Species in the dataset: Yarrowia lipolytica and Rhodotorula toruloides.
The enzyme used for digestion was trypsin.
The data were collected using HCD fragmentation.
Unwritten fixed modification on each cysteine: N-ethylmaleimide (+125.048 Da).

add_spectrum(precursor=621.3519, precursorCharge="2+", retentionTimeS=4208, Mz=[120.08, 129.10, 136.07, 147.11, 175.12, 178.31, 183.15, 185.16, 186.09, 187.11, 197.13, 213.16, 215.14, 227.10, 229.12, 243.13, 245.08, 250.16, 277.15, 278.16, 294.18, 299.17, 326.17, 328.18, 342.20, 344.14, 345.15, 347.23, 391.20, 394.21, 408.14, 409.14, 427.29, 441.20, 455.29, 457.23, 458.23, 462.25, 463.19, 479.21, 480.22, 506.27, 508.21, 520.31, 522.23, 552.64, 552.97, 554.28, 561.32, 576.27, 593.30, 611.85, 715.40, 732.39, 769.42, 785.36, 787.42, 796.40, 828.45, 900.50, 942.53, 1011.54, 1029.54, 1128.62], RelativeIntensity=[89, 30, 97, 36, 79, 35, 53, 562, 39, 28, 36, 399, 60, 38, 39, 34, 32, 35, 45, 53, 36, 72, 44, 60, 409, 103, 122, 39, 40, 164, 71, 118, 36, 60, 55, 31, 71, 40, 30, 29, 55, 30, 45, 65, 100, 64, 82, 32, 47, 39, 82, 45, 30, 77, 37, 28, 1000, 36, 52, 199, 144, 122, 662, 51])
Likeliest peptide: LVELPEVDLSK - firm, 99%
Modified residues: none | Molecular formula: C56H96N12O19 | Theoretical neutral mass: 1240.6915 Da | Precursor mass error: -1.8 ppm | Backbone bonds with an ion: 8 of 10 | Observed mass: 1240.689 Da
What each peak is: y7 = 787.42, y9 = 1029.54, a2 = 185.16, b3 = 342.20, b2 = 213.16, y8 = 900.50, y7++ = 394.21, y9-H2O = 1011.54, internal EVD = 344.14, internal PEVD = 441.20, internal EL-CO = 215.14, internal VDL = 328.18, b4 = 455.29, y10 = 1128.62, y5 = 561.32, internal PEV = 326.17, y4 = 462.25, y3 = 347.23, internal VE = 229.12, internal PE = 227.10, y1 = 147.11, a4 = 427.29, internal EL = 243.13, internal PEVDL = 554.28, internal EVDL = 457.23, y9-H2O++ = 506.27, y1-H2O = 129.10
Likely also present: QGLPLPDPYLK (2+), giving b2 = 186.09, b3 = 299.17, y4 = 520.31, y6 = 732.39, y8 = 942.53